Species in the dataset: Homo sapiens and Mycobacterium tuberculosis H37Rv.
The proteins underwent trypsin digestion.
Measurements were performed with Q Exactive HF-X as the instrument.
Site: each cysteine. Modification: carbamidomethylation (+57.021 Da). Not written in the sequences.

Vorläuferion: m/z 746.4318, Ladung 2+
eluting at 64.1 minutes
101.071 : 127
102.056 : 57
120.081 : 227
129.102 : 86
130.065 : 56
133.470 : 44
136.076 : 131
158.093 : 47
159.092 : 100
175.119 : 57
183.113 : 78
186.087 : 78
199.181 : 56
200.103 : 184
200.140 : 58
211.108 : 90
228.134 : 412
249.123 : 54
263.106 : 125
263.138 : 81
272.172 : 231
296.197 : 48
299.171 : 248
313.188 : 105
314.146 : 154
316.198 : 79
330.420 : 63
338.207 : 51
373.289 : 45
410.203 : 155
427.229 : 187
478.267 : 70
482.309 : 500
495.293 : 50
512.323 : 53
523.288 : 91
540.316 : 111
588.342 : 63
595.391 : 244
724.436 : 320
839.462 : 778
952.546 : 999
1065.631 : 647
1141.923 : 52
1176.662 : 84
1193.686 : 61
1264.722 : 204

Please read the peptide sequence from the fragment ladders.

The precursor's neutral mass is 1490.849 Da, given m/z 746.4318 and charge 2+.

The y ladder begins at 19.018 (water plus a proton) and is read from the C-terminus:
y1 175.119: +156.101 = R
y2 272.172: +97.053 = P
y4 482.309: +210.137 = tentatively L/I + P, order unknown
y5 595.391: +113.082 = L/I
y6 724.436: +129.045 = E
y7 839.462: +115.026 = D
y8 952.546: +113.084 = L/I
y9 1065.631: +113.085 = L/I
y10 1193.686: +128.055 = Q
y11 1264.722: +71.036 = A
Between the last y ion and the whole peptide (MH+): 227.13 = tentatively A + R, or L/I + N, or Q + V, order unknown

b-ion ladder, read starting at the N-terminus, from a single proton (1.007):
b2 228.134: +227.127 = tentatively A + R, or L/I + N, or Q + V, order unknown
b3 299.171: +71.037 = A
b4 427.229: +128.058 = Q
b5 540.316: +113.087 = L/I

These steps get as far as <gap 227.127>AQLLDEL<gap 210.137>PR, leaving the gaps open. Each L may be isoleucine.

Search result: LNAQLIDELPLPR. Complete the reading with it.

227.127 = LN (calculated 227.127)
210.137 = PL (calculated 210.137)
Peptide mass: 1490.846 Da (calculated).

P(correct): 0.99
Ion assignments: 101.071 = Imm-Q, 102.056 = Imm-E, 158.093 = y1-NH3, 175.119 = y1, 186.087 = internal NA, 200.103 = internal AQ, 200.140 = a2, 211.108 = b2-NH3, 228.134 = b2, 272.172 = y2, 299.171 = b3, 313.188 = internal AQL, 314.146 = internal NAQ, 410.203 = b4-NH3, 427.229 = b4, 482.309 = y4, 512.323 = a5, 523.288 = b5-NH3, 540.316 = b5, 588.342 = y10-H2O^2, 595.391 = y5, 724.436 = y6, 839.462 = y7, 952.546 = y8, 1065.631 = y9, 1176.662 = y10-NH3, 1193.686 = y10, 1264.722 = y11